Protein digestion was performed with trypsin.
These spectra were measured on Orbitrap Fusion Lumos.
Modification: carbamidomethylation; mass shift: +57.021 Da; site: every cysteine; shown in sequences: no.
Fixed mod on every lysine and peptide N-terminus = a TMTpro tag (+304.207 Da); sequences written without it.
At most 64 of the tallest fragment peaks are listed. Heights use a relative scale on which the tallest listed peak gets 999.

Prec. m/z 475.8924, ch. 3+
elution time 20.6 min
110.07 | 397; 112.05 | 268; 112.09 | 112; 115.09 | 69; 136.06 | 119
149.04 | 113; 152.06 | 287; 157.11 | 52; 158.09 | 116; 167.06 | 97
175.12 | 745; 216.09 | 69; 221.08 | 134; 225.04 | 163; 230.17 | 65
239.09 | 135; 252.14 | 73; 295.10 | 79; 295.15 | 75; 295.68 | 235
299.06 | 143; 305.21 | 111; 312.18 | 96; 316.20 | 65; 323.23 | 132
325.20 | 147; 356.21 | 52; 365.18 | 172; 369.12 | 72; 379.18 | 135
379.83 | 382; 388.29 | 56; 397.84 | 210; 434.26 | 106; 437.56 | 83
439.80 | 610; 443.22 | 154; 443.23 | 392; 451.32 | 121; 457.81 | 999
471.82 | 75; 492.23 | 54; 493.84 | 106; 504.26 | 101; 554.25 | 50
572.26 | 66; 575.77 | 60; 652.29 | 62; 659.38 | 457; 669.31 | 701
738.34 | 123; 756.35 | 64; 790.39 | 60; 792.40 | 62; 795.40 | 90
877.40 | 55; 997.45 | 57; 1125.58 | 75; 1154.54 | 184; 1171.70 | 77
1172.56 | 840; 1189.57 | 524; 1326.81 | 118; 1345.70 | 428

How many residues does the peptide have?
The peptide has 8 residues.

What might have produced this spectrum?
{"ERS[+79.9663]PEMHR": 0.99}

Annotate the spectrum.
110.07 = immonium H | 112.09 = immonium R-NH3 | 157.11 = y1-H2O | 158.09 = y1-NH3 | 175.12 = y1 | 295.15 = y2-NH3 | 295.68 = b2^2 | 305.21 = intact tag | 312.18 = y2 | 379.18 = b3^2 | 434.26 = b1 | 443.22 = y3 | 443.23 = precursor-H3PO4^3 | 492.23 = b5^2 | 554.25 = y4-H2O | 572.26 = y4 | 652.29 = y5-NH3 | 659.38 = b3-H3PO4 | 669.31 = y5 | 738.34 = y6-H3PO4

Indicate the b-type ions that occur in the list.
b1, b2, b3 and b5.

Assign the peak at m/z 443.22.
m/z 443.22 represents y3, namely the last 3 residues (MHR), charge 1+.

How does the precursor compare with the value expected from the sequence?
Theoretical m/z = 475.8925, thus error = -0.2 ppm.

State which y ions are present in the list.
y1, y2, y3, y4 and y5.